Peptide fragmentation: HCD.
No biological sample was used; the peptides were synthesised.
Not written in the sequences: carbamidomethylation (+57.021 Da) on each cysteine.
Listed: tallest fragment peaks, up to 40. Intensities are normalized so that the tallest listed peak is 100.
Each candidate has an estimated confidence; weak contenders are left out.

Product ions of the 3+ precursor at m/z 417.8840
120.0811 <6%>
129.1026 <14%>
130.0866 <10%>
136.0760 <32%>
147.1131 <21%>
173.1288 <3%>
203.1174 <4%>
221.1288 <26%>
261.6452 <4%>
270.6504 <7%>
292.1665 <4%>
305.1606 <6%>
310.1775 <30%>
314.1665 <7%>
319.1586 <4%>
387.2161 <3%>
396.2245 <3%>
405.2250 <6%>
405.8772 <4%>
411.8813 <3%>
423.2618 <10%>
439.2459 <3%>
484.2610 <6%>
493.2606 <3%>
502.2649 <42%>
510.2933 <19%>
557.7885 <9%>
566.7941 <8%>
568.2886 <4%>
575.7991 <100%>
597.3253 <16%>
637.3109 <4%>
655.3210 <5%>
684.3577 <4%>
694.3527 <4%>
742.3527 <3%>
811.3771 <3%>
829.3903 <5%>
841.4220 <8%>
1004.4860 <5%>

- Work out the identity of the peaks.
  y1: 147.11
y2: 310.18
y3: 423.26
y4: 510.29
y5: 597.33
y6: 684.36
y8(2+): 502.26
y9(2+): 575.80
b3: 405.23
b3(2+): 203.12
b4: 568.29
b5: 655.32
b6: 742.35
b7: 829.39
y1-H2O: 129.10
y1-NH3: 130.09
y2-H2O: 292.17
y9-H2O(2+): 566.79
b3-H2O: 387.22
b5-H2O: 637.31
b5-H2O(2+): 319.16
b7-H2O: 811.38
a2: 221.13
precursor-H2O(3+): 411.88
Imm-F: 120.08
Imm-Y: 136.08

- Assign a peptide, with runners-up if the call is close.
  TFRYSSSLYK (confidence 99%)

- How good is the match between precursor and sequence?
  m/z calculated: 417.8838. Resulting error: +0.5 ppm.

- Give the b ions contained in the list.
  b3, b4, b5, b6 and b7.